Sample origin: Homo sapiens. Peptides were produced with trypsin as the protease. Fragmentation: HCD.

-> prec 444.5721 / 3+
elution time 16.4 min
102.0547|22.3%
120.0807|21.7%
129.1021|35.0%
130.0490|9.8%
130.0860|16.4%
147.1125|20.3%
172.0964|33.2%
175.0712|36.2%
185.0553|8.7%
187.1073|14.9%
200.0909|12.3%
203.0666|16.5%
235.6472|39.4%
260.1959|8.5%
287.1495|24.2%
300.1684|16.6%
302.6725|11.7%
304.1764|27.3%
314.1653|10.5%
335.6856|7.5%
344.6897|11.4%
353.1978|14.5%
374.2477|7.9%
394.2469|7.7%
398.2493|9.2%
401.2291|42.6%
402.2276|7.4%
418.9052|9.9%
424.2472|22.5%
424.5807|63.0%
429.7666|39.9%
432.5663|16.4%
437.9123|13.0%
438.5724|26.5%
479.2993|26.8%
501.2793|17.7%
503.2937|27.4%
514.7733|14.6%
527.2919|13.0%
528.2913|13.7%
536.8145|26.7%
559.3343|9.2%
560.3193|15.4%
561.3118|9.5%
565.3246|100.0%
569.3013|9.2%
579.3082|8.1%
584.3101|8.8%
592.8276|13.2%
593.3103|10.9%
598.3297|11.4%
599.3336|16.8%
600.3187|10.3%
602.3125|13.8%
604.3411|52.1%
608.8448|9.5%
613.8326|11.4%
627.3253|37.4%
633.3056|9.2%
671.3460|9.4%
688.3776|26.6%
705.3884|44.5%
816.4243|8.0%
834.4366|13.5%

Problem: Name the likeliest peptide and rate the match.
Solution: FRPPETTERAK (firm)

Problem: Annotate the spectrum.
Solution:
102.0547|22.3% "Imm-E"
120.0807|21.7% "Imm-F"
129.1021|35.0% "y1-18"
130.0490|9.8% "?"
130.0860|16.4% "y1-17"
147.1125|20.3% "y1"
172.0964|33.2% "?"
175.0712|36.2% "?"
185.0553|8.7% "?"
187.1073|14.9% "?"
200.0909|12.3% "?"
203.0666|16.5% "?"
235.6472|39.4% "?"
260.1959|8.5% "?"
287.1495|24.2% "b2-17"
300.1684|16.6% "?"
302.6725|11.7% "y5^2"
304.1764|27.3% "b2"
314.1653|10.5% "b5^2"
335.6856|7.5% "?"
344.6897|11.4% "?"
353.1978|14.5% "y6^2"
374.2477|7.9% "y3"
394.2469|7.7% "?"
398.2493|9.2% "?"
401.2291|42.6% "b3"
402.2276|7.4% "?"
418.9052|9.9% "?"
424.2472|22.5% "?"
424.5807|63.0% "?"
429.7666|39.9% "?"
432.5663|16.4% "?"
437.9123|13.0% "?"
438.5724|26.5% "precursor-18^3"
479.2993|26.8% "?"
501.2793|17.7% "?"
503.2937|27.4% "y4"
514.7733|14.6% "y9^2"
527.2919|13.0% "?"
528.2913|13.7% "?"
536.8145|26.7% "?"
559.3343|9.2% "?"
560.3193|15.4% "?"
561.3118|9.5% "?"
565.3246|100.0% "?"
569.3013|9.2% "?"
579.3082|8.1% "?"
584.3101|8.8% "?"
592.8276|13.2% "y10^2"
593.3103|10.9% "?"
598.3297|11.4% "?"
599.3336|16.8% "a5"
600.3187|10.3% "?"
602.3125|13.8% "?"
604.3411|52.1% "y5"
608.8448|9.5% "?"
613.8326|11.4% "?"
627.3253|37.4% "b5"
633.3056|9.2% "?"
671.3460|9.4% "?"
688.3776|26.6% "?"
705.3884|44.5% "y6"
816.4243|8.0% "y7-18"
834.4366|13.5% "y7"

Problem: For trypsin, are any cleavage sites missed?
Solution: Uncut after R9; total 1.

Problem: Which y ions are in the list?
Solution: y1, y3, y4, y5, y6, y7, y9 and y10.